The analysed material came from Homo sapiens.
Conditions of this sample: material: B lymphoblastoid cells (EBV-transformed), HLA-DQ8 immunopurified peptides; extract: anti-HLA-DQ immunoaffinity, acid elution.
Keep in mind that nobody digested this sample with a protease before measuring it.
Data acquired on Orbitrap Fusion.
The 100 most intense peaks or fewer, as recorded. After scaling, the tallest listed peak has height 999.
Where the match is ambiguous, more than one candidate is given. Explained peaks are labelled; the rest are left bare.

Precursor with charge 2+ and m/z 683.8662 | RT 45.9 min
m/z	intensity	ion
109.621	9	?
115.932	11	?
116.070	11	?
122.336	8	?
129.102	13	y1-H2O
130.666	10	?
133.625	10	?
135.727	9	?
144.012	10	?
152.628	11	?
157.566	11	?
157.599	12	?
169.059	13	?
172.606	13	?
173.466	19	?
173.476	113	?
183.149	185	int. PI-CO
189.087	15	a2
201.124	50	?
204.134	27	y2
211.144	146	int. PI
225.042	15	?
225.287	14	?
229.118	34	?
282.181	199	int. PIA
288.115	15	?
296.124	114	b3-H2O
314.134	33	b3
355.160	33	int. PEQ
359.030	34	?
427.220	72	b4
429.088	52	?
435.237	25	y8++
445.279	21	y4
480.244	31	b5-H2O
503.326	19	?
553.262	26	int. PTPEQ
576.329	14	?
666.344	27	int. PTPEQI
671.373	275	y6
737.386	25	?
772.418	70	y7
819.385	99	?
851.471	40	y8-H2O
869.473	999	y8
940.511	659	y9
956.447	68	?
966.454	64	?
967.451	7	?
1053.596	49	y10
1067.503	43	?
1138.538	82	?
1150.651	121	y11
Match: DTPIAPTPEQIGK (prob. 0.99)
Mods: none | Chemical formula: C60H99N15O21 | Monoisotopic mass: 1365.7140 Da | Backbone bonds with an ion: 8 of 12 | Protein: Target of Myb1 membrane trafficking protein (TOM1, O60784) | Position in protein: 207-219 | Stretches of unproven order: D1-T2, P8-E9, Q10-I11, G12-K13